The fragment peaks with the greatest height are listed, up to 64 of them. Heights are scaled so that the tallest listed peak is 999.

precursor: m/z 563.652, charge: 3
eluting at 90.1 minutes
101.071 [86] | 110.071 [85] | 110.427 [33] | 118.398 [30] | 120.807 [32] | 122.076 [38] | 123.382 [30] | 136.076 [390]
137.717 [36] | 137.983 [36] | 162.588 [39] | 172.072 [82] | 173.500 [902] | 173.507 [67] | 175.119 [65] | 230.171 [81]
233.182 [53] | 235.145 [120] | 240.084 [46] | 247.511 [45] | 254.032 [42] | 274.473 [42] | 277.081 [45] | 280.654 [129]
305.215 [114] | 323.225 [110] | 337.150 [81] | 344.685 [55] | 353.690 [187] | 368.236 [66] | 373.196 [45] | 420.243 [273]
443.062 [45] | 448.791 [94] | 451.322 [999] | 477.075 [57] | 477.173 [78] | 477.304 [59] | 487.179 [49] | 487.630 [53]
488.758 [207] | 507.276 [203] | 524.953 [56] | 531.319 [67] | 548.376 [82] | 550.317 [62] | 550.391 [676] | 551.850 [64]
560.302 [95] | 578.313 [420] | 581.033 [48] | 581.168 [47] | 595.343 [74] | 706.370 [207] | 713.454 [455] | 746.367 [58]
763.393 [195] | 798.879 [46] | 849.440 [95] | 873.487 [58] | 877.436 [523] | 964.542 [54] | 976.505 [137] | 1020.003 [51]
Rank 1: [TMTpro]-N[Deamidated]SAQGNVYVK[TMTpro]
ID confidence: very high
PTMs: a TMTpro tag on the N-terminus, deamidation on N1 and a TMTpro tag on K10
Explained intensity: 57%
Bond coverage: 9 of 9
From protein: RNA-binding protein 39 (Rbm39, Q8VH51)
Location: 468-477
Species: Mus musculus
Precursor neutral mass: 1687.934 Da
Residues the ladder does not order: none
Peak assignments: immonium Q = 101.071 | immonium Y = 136.076 | internal GN = 172.072 | intact tag = 305.215 | b1 = 420.243 | y1 = 451.322 | b2 = 507.276 | a3 = 550.317 | y2 = 550.391 | b3-H2O = 560.302 | b3 = 578.313 | b4 = 706.370 | y3 = 713.454 | b5-NH3 = 746.367 | b5 = 763.393 | a6 = 849.440 | b6 = 877.436 | b7 = 976.505

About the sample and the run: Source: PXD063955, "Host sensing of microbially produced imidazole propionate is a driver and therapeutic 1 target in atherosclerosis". Sample: Mus musculus. The proteins had been digested by trypsin. Note that the data were acquired on Orbitrap Fusion with HCD fragmentation.